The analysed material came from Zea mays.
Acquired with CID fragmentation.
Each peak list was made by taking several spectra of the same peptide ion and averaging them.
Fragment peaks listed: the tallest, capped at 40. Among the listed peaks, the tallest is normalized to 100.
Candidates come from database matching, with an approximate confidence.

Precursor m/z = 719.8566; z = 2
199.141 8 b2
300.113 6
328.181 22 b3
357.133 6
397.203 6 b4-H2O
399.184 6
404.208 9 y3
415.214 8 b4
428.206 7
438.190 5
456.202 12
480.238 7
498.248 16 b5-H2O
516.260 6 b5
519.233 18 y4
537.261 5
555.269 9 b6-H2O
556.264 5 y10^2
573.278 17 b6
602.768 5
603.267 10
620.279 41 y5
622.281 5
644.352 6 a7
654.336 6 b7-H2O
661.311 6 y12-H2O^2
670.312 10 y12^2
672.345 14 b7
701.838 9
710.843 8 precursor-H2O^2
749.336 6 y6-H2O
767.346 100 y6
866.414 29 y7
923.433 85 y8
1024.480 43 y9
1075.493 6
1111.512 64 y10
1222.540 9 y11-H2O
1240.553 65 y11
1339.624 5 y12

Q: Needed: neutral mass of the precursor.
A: Multiplying (m/z − 1.00728) by 2 gives a neutral mass of 1437.699 Da.

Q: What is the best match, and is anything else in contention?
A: VVESTGVFTDQEK
Est. probability: 0.99

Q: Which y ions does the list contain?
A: y3, y4, y5, y6, y7, y8, y9, y10, y11 and y12.

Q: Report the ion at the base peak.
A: At m/z 767.346: y6, corresponding to the last 6 residues (FTDQEK), charge 1+.

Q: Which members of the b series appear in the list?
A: b2, b3, b4, b5, b6 and b7.